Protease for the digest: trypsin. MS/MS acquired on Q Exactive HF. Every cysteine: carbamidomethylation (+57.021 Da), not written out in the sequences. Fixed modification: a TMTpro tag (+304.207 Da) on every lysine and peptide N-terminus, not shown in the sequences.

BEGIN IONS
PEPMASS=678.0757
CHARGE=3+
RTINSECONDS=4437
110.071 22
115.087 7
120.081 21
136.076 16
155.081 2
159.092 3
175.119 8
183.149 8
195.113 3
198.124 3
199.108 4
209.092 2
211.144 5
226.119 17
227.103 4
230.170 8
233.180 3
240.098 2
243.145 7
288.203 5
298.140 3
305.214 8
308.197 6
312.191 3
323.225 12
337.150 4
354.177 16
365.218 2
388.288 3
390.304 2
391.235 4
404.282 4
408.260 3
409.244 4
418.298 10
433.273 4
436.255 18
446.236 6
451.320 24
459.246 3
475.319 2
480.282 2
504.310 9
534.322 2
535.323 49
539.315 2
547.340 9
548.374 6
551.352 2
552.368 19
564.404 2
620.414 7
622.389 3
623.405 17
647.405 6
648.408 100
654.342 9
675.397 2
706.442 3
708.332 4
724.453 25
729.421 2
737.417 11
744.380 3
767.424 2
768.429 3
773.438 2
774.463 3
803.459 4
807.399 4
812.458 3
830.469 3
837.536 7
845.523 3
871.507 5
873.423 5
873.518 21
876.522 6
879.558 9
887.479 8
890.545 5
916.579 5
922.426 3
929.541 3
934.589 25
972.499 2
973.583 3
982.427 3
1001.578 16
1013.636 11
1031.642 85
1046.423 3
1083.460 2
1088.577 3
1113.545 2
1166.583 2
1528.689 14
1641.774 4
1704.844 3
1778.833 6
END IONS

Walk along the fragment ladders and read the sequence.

The precursor appears at m/z 678.0757 with charge 3+; its neutral mass is 2031.205 Da.

Stepping through the y ions from the C-terminus, beginning from water plus a proton (19.018):
y1 451.320: +432.302 = K(+304.21)
y2 552.368: +101.048 = T
y3 623.405: +71.037 = A
y4 724.453: +101.048 = T
y5 837.536: +113.083 = L/I
y6 934.589: +97.053 = P
y7 1031.642: +97.053 = P
From the final y ion to the full peptide (MH+): 1000.57 = a gap of unknown composition

b series, read from the N-terminus, starting from a proton (1.007):
b1 436.255: +435.248 = M with the terminal +304.21
b2 535.323: +99.068 = V
b3 648.408: +113.085 = L/I
b5 873.518: +225.110 = perhaps P + Q (order unknown)
b6 1001.578: +128.060 = Q

Partial sequence: MVL[gap 225.110]QPPLTATK. Leu and Ile weigh the same, so both are written L.

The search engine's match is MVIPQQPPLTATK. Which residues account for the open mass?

PQ accounts for the 225.110 gap (calc. 225.111).
Whole peptide: calculated 2031.205 Da, measured 2031.205.

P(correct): 0.99
Marked peaks:
- 183.149: internal IP-28
- 195.113: internal PP
- 198.124: internal PQ-28
- 211.144: internal IP
- 226.119: internal PQ
- 305.214: cleaved tag
- 308.197: internal PPL
- 312.191: internal PLT
- 354.177: internal PQQ
- 408.260: a1
- 409.244: internal PPLT
- 436.255: b1
- 451.320: y1
- 480.282: internal PPLTA
- 535.323: b2
- 552.368: y2
- 620.414: a3
- 623.405: y3
- 648.408: b3
- 706.442: y4-18
- 724.453: y4
- 837.536: y5
- 845.523: a5
- 873.518: b5
- 916.579: y6-18
- 934.589: y6
- 973.583: a6
- 1001.578: b6
- 1013.636: y7-18
- 1031.642: y7